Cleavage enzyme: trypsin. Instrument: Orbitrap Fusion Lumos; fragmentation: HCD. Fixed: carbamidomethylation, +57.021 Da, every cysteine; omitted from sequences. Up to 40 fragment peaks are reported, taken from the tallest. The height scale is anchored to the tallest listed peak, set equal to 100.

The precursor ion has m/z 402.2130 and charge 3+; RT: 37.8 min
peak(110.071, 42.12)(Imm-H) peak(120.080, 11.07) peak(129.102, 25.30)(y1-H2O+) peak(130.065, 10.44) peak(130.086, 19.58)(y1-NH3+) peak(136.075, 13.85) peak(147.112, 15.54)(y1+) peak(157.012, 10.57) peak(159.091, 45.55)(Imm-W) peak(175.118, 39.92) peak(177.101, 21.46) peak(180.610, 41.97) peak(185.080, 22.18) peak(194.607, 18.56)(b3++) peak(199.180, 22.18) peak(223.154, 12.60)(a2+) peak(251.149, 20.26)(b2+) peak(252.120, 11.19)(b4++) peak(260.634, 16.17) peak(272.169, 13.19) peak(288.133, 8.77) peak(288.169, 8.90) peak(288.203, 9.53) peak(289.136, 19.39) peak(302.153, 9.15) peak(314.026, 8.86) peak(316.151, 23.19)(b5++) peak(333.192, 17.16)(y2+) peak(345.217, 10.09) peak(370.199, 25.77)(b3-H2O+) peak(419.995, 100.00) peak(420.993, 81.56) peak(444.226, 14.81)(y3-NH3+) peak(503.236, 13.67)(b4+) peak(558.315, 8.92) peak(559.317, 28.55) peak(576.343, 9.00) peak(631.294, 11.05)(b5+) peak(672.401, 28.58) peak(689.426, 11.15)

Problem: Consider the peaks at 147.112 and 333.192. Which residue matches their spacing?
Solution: The distance between the peaks is 186.080, which fits the residue mass of tryptophan (W), 186.079.

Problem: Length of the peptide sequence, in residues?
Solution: Peptide length = 9 residues.

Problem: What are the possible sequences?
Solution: HLHDQLQWK
Certainty: near certain, 99%

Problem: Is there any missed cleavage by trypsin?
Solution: No missed cleavages.

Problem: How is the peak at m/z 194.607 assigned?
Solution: The ion b3++ accounts for m/z 194.607: the first 3 residues (HLH), charge 2+.

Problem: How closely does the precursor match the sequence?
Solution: Calculated m/z 402.2122 implies an error of +1.9 ppm.